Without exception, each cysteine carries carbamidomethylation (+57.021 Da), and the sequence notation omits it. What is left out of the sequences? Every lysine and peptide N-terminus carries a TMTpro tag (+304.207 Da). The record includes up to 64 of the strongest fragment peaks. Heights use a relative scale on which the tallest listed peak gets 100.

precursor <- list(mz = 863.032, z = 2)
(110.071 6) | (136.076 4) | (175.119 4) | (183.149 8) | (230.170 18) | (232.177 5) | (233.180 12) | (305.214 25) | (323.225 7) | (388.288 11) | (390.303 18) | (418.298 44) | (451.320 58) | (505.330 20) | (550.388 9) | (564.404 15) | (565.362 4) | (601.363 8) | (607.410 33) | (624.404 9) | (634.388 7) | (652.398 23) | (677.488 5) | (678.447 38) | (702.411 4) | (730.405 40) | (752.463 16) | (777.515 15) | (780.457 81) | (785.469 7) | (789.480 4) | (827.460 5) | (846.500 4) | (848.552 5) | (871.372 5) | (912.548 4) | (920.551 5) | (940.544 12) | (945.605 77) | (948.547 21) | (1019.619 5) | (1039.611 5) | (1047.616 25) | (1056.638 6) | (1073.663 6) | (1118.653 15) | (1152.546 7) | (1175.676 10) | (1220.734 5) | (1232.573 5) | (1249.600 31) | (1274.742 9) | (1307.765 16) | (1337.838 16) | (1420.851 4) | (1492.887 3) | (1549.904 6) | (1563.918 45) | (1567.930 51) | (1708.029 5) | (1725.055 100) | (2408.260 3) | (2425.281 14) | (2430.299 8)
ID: ISFQPAVAGVK (99%)
Elemental formula: C68[13C]14H135N15[15N]4O20; Calculated mass: 1724.0482 Da; Bond coverage: 10 of 10; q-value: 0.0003; Organism: Rattus norvegicus
Explained peaks: 1725.055 parent | 780.457 b4 | 945.605 y7 | 451.320 y1 | 418.298 b1 | 678.447 y4 | 607.410 y3 | 305.214 whole tag | 1047.616 b7 | 652.398 b3 | 948.547 b6 | 505.330 b2 | 390.303 a1 | 752.463 a4 | 1307.765 y10 | 1118.653 b8 | 777.515 y5 | 1175.676 b9 | 550.388 y2 | 1274.742 b10 | 624.404 a3 | 634.388 b3-H2O | 1056.638 y8-NH3 | 1073.663 y8 | 1019.619 a7 | 920.551 a6 | 848.552 y6 | 1220.734 y9

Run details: The biological source of the sample is Rattus norvegicus. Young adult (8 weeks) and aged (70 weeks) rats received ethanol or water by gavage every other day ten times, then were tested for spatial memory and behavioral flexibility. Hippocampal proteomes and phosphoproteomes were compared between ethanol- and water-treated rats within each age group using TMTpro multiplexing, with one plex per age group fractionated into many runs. Digestion of the proteins employed trypsin. Instrument of acquisition: Q Exactive HF.